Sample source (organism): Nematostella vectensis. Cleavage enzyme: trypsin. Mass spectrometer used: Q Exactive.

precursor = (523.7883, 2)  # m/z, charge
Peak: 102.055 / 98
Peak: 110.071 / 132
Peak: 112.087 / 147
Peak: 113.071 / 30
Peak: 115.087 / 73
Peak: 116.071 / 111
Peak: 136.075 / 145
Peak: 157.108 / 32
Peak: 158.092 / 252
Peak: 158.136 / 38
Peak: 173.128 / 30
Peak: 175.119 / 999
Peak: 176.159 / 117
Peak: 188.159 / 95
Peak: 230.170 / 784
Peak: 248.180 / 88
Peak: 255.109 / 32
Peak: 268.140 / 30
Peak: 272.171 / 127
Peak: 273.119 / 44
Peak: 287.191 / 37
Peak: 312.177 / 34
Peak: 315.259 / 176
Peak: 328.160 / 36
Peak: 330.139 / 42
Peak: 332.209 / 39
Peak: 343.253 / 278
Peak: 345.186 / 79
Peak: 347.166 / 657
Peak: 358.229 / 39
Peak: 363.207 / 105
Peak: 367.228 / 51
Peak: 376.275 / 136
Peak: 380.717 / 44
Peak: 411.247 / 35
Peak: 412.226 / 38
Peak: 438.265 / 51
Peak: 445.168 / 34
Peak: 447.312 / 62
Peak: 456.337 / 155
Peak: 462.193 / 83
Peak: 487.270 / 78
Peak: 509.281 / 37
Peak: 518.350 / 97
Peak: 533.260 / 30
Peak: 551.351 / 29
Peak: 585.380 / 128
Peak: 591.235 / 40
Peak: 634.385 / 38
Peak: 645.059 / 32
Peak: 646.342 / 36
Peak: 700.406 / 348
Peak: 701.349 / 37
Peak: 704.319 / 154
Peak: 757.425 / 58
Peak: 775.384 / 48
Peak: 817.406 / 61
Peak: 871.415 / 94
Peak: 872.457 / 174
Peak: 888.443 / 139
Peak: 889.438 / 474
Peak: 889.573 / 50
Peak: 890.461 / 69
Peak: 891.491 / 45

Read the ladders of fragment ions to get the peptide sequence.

Precursor m/z = 523.7883, charge = 2+, neutral mass = 1045.562 Da.

y ladder as read from the C-terminus, with water plus a proton (19.018) as the base:
y1 175.119: +156.101 = R
y3 347.166: +172.047 = a gap (could be D + G, in either order)
y4 462.193: +115.027 = D
y5 591.235: +129.042 = E
y6 704.319: +113.084 = L/I
Delta (MH+ - last y): 342.25 = L/I with the terminal +229.16

b series | from N-terminus | start H+ (1.007):
b1 343.253: +342.246 = L/I with the terminal +229.16
b2 456.337: +113.084 = L/I
b3 585.380: +129.043 = E
b4 700.406: +115.026 = D
b5 757.425: +57.019 = G
b6 872.457: +115.032 = D
(MH+ - H2O) less the final b ion: 156.10 = R

The peptide comes out as [TMT6plex]-ILEDGDR, calculated mass 1045.561 Da. The masses do not tell L from I, so that choice is not read from the ladders.

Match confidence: 99%
Assigned peaks:
mz,ion
102.055,imm E
112.087,imm R-NH3
157.108,y1-H2O
158.092,y1-NH3
175.119,y1
230.170,whole tag
273.119,y2-NH3
315.259,a1
330.139,y3-NH3
343.253,b1
347.166,y3
445.168,y4-NH3
456.337,b2
462.193,y4
585.380,b3
591.235,y5
700.406,b4
704.319,y6
757.425,b5
872.457,b6